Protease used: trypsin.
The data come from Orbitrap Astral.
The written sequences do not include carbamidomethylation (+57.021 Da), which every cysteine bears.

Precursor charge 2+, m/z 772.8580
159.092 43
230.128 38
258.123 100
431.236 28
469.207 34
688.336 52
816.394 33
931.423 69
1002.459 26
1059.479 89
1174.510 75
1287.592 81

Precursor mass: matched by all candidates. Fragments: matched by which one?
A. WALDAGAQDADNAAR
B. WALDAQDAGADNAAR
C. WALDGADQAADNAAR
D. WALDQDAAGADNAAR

C. Looking at matched b and y ions, we get 6 for A, 5 for B, 9 for C and 7 for D.

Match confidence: 0.99
Identified fragments:
  431.236 y4
  688.336 y7
  816.394 y8
  931.423 y9
  1002.459 y10
  1059.479 y11
  1174.510 y12
  1287.592 y13
  258.123 b2
  230.128 a2
  159.092 imm(W)